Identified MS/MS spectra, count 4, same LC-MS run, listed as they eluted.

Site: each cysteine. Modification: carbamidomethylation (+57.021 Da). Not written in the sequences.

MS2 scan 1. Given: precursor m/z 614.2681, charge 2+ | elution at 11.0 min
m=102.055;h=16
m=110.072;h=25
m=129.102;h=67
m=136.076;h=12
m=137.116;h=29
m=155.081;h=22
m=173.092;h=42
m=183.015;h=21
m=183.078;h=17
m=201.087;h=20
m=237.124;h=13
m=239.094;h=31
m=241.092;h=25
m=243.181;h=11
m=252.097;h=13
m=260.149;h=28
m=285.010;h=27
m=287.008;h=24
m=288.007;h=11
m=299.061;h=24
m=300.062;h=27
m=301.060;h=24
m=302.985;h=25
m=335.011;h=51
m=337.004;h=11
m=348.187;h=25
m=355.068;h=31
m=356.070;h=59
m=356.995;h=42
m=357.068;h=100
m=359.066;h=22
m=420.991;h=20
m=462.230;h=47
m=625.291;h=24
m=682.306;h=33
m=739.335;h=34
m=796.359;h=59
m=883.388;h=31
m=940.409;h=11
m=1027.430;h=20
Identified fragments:
| m/z | ion |
|---|---|
| 102.055 | a1 |
| 129.102 | y1-18 |
| 136.076 | immonium Y |
| 173.092 | a2 |
| 183.078 | b2-18 |
| 201.087 | b2 |
| 348.187 | y4 |
| 462.230 | y6 |
| 625.291 | y7 |
| 682.306 | y8 |
| 739.335 | y9 |
| 796.359 | y10 |
| 883.388 | y11 |
| 940.409 | y12 |
| 1027.430 | y13 |
Candidate peptides:
  EASGSGGGYGGGSGK [high, 99%]
Error: +4.3 ppm

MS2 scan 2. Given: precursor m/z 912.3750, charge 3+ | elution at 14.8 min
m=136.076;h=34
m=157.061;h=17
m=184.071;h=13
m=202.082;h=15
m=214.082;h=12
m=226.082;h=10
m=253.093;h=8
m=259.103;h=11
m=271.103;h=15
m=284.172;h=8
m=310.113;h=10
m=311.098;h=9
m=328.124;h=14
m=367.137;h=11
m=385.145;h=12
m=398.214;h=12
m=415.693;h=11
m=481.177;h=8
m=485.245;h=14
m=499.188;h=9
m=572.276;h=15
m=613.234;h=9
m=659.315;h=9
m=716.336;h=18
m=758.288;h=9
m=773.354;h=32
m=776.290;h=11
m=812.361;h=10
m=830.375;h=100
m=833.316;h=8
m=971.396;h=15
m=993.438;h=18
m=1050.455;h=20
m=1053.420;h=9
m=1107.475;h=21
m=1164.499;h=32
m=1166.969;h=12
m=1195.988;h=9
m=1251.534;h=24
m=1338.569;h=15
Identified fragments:
| m/z | ion |
|---|---|
| 136.076 | immonium Y |
| 184.071 | b3-18 |
| 202.082 | b3 |
| 259.103 | int(SGGG) |
| 271.103 | b4-18 |
| 284.172 | y2 |
| 328.124 | b5-18 |
| 385.145 | b6-18 |
| 398.214 | y4 |
| 415.693 | y10(2+) |
| 485.245 | y5 |
| 499.188 | b8-18 |
| 572.276 | y6 |
| 613.234 | b10-18 |
| 659.315 | y7 |
| 716.336 | y8 |
| 773.354 | y9 |
| 776.290 | b11-18 |
| 812.361 | y10-18 |
| 830.375 | y10 |
| 833.316 | b12-18 |
| 971.396 | y25(2+) |
| 993.438 | y11 |
| 1050.455 | y12 |
| 1107.475 | y13 |
| 1164.499 | y14 |
| 1166.969 | y30(2+) |
| 1251.534 | y15 |
| 1338.569 | y16 |
Candidate peptides:
  GGSSGGGGGGYGGGSSGGGSSSGGGYGGGSSSGGHK [fairly high, 90%]
Error: +7.2 ppm

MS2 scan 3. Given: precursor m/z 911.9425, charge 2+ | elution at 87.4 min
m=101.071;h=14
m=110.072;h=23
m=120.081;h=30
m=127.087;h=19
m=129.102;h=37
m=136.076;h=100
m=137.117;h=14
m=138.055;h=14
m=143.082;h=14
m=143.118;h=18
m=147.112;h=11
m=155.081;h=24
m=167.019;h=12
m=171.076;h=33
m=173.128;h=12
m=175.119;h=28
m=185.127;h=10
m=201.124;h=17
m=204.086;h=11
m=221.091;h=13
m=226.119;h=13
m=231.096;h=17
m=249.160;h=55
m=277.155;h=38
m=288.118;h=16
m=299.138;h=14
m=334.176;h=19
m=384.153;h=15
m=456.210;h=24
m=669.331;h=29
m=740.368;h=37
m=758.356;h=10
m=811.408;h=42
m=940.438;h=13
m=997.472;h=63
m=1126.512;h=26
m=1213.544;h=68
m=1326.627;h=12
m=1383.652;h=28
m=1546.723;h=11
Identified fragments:
| m/z | ion |
|---|---|
| 127.087 | int(GP-28) |
| 136.076 | immonium Y |
| 143.082 | int(AA) |
| 155.081 | int(GP) |
| 173.128 | int(LS-28) |
| 201.124 | int(LS) |
| 221.091 | int(YG) |
| 226.119 | int(PAG) |
| 231.096 | y2 |
| 249.160 | a2 |
| 277.155 | b2 |
| 288.118 | y3 |
| 334.176 | int(YGL) |
| 384.153 | int(YYG) |
| 456.210 | y5 |
| 669.331 | y7 |
| 740.368 | y8 |
| 811.408 | y9 |
| 940.438 | y10 |
| 997.472 | y11 |
| 1126.512 | y12 |
| 1213.544 | y13 |
| 1326.627 | y14 |
| 1383.652 | y15 |
| 1546.723 | y16 |
Candidate peptides:
  LYYGLSEGEAAGRPAGPD [high, 99%]
Error: +9.4 ppm

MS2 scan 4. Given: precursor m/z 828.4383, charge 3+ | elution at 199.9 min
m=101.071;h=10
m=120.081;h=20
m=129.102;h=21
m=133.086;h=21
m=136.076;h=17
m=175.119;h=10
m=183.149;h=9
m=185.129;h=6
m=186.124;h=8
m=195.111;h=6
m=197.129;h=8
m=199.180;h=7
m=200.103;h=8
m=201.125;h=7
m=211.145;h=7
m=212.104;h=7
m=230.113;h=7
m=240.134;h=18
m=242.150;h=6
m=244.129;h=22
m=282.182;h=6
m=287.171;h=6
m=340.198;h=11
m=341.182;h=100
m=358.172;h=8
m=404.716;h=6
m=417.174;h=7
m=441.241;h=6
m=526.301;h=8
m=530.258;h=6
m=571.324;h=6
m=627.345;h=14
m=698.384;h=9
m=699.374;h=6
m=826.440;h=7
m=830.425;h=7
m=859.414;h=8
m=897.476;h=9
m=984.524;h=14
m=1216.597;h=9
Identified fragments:
| m/z | ion |
|---|---|
| 101.071 | immonium Q |
| 120.081 | immonium F |
| 185.129 | int(LA) |
| 186.124 | int(GK) |
| 195.111 | int(PP) |
| 197.129 | int(VP) |
| 200.103 | int(AQ) |
| 201.125 | int(LS) |
| 212.104 | int(TQ-18) |
| 230.113 | int(TQ) |
| 240.134 | b3-18 |
| 242.150 | int(QL) |
| 244.129 | y2 |
| 287.171 | int(TGK) |
| 341.182 | y3 |
| 358.172 | int(TQQ) |
| 404.716 | y8-18(2+) |
| 417.174 | int(PDGF) |
| 526.301 | y5 |
| 530.258 | int(PDGFL) |
| 627.345 | y6 |
| 698.384 | y7 |
| 826.440 | y8 |
| 897.476 | y9 |
Candidate peptides:
  ASVPDGFLSELTQQLAQATGKPPQ [fairly high, 90%]
Error: +9.1 ppm

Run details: The biological material was derived from Homo sapiens. Sample details: material: breast tumour tissue (FFPE) spiked with super-SILAC mix. Fragmentation = HCD.